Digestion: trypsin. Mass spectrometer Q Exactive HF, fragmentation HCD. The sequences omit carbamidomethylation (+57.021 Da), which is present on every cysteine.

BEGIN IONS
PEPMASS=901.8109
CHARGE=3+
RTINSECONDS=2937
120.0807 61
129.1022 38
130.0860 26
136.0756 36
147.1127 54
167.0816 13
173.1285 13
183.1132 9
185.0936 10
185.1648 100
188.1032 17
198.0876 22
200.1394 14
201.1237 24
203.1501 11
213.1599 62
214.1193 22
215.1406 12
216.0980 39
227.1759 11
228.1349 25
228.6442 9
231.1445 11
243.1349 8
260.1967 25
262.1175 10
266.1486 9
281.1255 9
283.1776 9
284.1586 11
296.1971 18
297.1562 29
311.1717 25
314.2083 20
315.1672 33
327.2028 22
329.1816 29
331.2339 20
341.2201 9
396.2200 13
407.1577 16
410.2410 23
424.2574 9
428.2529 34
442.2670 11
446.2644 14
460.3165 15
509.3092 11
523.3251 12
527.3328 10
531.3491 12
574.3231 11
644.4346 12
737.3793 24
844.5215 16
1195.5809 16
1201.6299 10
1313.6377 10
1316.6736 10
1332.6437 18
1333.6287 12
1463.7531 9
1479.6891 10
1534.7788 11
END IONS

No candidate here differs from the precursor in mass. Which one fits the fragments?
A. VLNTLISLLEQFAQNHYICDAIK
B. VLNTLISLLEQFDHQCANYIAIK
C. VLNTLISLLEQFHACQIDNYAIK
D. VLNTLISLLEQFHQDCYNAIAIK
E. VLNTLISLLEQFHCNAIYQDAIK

E, that is, VLNTLISLLEQFHCNAIYQDAIK. Matched ions (b and y): 9 for A, 8 for B, 9 for C, 9 for D and 12 for E.

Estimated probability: 0.99
Peak labels: 185.16 a2+, 213.16 b2+, 120.08 Imm-F, 147.11 y1+, 216.10 int(NT), 129.10 y1-H2O+, 136.08 Imm-Y, 428.25 b4+, 329.18 int(LNT), 130.09 y1-NH3+, 228.13 int(LN), 311.17 int(LNT-H2O), 260.20 y2+, 737.38 y6+, 201.12 int(IS), 410.24 b4-H2O+, 198.09 int(NT-H2O), 327.20 b3+, 314.21 y3-NH3+, 331.23 y3+, 1332.64 y11+, 188.10 int(NT-CO), 1195.58 y10+, 407.16 int(YQD), 200.14 int(LN-CO), 446.26 y4+, 173.13 int(IS-CO), 523.33 b5-H2O+, 215.14 int(TL), 227.18 int(LI), 574.32 y5+, 442.27 int(LNTL), 1479.69 y12+, 183.11 int(IS-H2O), 243.13 int(LE)